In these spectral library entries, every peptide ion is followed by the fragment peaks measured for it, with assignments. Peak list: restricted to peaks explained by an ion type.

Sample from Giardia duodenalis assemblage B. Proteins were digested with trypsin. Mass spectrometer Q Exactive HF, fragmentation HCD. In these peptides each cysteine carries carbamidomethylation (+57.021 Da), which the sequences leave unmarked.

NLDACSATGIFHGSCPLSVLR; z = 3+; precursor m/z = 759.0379
175.119  186 [y1]
200.139  999 [a2]
204.079  123 [int. AC-CO]
211.108  128 [b2-NH3]
228.134  455 [b2]
232.074  109 [int. AC]
288.203  61 [y2]
326.135  58 [b3-NH3]
343.161  172 [b3]
414.198  72 [b4]
474.303  59 [y4]
563.290  85 [y10^2+]
684.443  107 [y6]
721.883  55 [y13^2+]
772.408  99 [y14^2+]
807.921  74 [y15^2+]
851.439  147 [y16^2+]
931.467  216 [y17^2+]
966.977  146 [y18^2+]
988.523  400 [y9]
1015.480  71 [y19-H2O^2+]
1024.487  245 [y19^2+]
1125.586  287 [y10]
1272.650  297 [y11]
1442.742  73 [y13]
Reliability: confident

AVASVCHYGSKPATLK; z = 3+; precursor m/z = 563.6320
129.102  159 [y1-H2O]
130.086  51 [y1-NH3]
133.043  43 [imm(C(cam))]
136.075  65 [imm(Y)]
143.118  999 [a2]
147.113  107 [y1]
159.076  40 [int. AS]
169.097  50 [int. PA]
171.113  420 [b2]
240.134  51 [int. VAS-H2O]
242.150  32 [b3]
258.145  27 [int. VAS]
260.196  49 [y2]
298.097  73 [int. CH]
361.243  39 [y3]
529.339  161 [y5]
551.305  58 [y10^2+]
631.322  95 [y11^2+]
680.855  52 [y12^2+]
724.371  166 [y13^2+]
750.892  103 [y14-H2O^2+]
759.887  392 [y14^2+]
801.477  168 [y8]
964.544  154 [y9]
1101.597  91 [y10]
Reliability: confident

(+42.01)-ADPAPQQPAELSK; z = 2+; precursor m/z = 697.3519
101.071  498 [imm(Q)]
102.056  344 [imm(E)]
129.102  943 [y1-H2O]
130.086  282 [y1-NH3]
147.113  525 [y1]
201.089  277 [a2]
326.135  646 [b3]
347.228  211 [y3]
499.269  704 [y9^2+]
530.281  184 [y5-NH3]
644.361  695 [y6]
755.391  209 [y7-NH3]
772.425  184 [y7]
997.531  999 [y9]
Reliability: confident

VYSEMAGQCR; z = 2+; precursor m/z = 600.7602
84.045  107 [imm(E-H2O)]
101.071  112 [imm(Q)]
102.055  77 [imm(E)]
133.043  266 [imm(C(cam))]
136.076  999 [imm(Y)]
175.119  231 [y1]
235.144  966 [a2]
263.138  302 [b2]
350.172  88 [b3]
520.231  329 [y4]
591.267  344 [y5]
722.305  456 [y6]
851.343  199 [y7]
938.380  954 [y8]
1101.443  98 [y9]
Reliability: confident

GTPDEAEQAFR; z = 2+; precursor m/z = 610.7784
101.071  142 [imm(Q)]
120.081  150 [imm(F)]
131.081  165 [a2]
159.077  167 [b2]
175.119  452 [y1]
322.186  106 [y2]
342.130  224 [int. PDE]
393.225  109 [y3]
521.282  177 [y4]
531.746  999 [y9^2+]
650.324  246 [y5]
721.362  339 [y6]
832.397  228 [y7-H2O]
850.405  346 [y7]
965.431  410 [y8]
1062.488  195 [y9]
Reliability: confident